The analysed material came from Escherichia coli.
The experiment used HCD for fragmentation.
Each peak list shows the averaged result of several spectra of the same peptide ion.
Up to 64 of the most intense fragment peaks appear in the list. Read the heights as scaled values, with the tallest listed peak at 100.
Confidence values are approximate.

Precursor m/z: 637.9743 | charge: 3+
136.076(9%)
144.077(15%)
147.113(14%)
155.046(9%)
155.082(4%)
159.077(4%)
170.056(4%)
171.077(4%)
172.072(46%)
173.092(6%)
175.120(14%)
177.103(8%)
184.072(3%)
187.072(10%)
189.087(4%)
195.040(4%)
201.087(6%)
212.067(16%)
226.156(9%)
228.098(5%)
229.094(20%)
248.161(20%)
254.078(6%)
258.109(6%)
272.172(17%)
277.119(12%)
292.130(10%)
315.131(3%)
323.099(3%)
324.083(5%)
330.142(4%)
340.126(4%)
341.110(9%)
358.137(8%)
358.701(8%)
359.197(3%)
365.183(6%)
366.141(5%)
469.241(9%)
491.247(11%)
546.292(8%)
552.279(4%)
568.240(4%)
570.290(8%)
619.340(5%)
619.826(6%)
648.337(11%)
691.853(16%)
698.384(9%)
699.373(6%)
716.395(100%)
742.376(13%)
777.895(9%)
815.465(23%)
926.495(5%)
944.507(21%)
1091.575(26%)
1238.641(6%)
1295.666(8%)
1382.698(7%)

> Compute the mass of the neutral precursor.
Mass (neutral) 1910.901 Da, computed as (m/z − 1.00728) × 3.

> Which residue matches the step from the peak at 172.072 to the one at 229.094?
The peaks are 57.022 apart, matching glycine (G) with residue mass 57.021.

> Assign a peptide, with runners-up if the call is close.
- NGGEATSGFFEVPKNETK | confident, 99%

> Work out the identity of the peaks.
147.11 is y1, 248.16 is y2, 491.25 is y4, 619.34 is y5, 716.40 is y6, 358.70 is y6^2, 815.47 is y7, 944.51 is y8, 1091.58 is y9, 546.29 is y9^2, 1238.64 is y10, 619.83 is y10^2, 1295.67 is y11, 648.34 is y11^2, 1382.70 is y12, 691.85 is y12^2, 742.38 is y13^2, 777.90 is y14^2, 172.07 is b2, 229.09 is b3, 358.14 is b4, 359.20 is y3-18, 698.38 is y6-18, 699.37 is y6-17, 926.50 is y8-18, 155.05 is b2-17, 212.07 is b3-17, 340.13 is b4-18, 341.11 is b4-17, 144.08 is a2, 330.14 is a4, 155.08 is internal AT-18, 159.08 is internal GE-28, 171.08 is internal TS-18, 173.09 is internal AT, 187.07 is internal GE, 189.09 is internal TS, 201.09 is internal EA, 226.16 is internal PK, 258.11 is internal GEA, 277.12 is internal FE, 292.13 is internal SGF, 315.13 is internal GGEA, 469.24 is internal PKNE, 570.29 is internal PKNET

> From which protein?
Signal peptidase I (lepB, P00803), residues 201 to 218.

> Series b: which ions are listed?
b2, b3 and b4.

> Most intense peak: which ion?
The signal at m/z 716.395 corresponds to y6, namely the last 6 residues (PKNETK), charge 1+.

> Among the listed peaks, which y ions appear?
y1, y2, y4, y5, y6, y7, y8, y9, y10, y11, y12, y13 and y14.